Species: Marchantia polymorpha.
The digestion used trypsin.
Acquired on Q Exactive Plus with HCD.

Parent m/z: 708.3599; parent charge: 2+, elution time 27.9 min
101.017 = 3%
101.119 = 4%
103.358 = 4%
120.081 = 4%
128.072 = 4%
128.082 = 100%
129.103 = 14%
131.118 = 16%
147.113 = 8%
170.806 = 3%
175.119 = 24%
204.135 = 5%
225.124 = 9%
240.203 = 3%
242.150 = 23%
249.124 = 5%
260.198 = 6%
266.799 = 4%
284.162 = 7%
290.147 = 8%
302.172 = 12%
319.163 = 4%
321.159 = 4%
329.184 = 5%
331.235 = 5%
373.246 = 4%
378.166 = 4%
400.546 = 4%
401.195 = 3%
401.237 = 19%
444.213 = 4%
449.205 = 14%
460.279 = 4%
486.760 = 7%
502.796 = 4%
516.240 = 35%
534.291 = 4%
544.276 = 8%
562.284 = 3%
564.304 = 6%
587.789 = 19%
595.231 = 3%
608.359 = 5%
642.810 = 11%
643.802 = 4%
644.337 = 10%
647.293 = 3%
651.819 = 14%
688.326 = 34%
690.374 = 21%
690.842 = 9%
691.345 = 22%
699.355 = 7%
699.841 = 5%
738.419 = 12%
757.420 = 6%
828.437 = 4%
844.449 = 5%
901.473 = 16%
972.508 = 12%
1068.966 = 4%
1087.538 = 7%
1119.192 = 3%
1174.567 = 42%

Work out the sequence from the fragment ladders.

For the precursor at m/z 708.3599 in charge state 2+, the neutral mass is 1414.705 Da.

y series, C-terminal residue first, counted from water plus a proton (19.018):
y1 175.119: +156.101 = R
y2 290.147: +115.028 = D
y4 516.240: +226.093 = tentatively E + P, order unknown
y5 644.337: +128.097 = K
y6 757.420: +113.083 = L/I
y7 844.449: +87.029 = S
y8 901.473: +57.024 = G
y9 972.508: +71.035 = A
y10 1087.538: +115.030 = D
y11 1174.567: +87.029 = S
Step from the last y ion to MH+: 241.15 = tentatively L/I + Q, order unknown

Stepping through the b ions from the N-terminus, beginning from a proton (1.007):
b2 242.150: +241.143 = tentatively L/I + Q, order unknown
b3 329.184: +87.034 = S
b4 444.213: +115.029 = D

Result: [241.143 Da]SDAGSLK[226.093 Da]DR, incomplete where a mass is shown. Mass does not tell L from I, so L stands for either.

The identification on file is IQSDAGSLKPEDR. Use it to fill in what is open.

Gap 241.143 -> IQ (241.143)
Gap 226.093 -> PE (226.095)
The peptide's calculated mass is 1414.705 Da.

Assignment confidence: confident
Fragment ions: 175.119 -> y1; 290.147 -> y2; 516.240 -> y4; 644.337 -> y5; 757.420 -> y6; 844.449 -> y7; 901.473 -> y8; 972.508 -> y9; 486.760 -> y9(2+); 1087.538 -> y10; 544.276 -> y10(2+); 1174.567 -> y11; 587.789 -> y11(2+); 651.819 -> y12(2+); 242.150 -> b2; 329.184 -> b3; 444.213 -> b4; 642.810 -> y12-H2O(2+); 225.124 -> b2-NH3; 699.355 -> prec-H2O(2+); 699.841 -> prec-NH3(2+)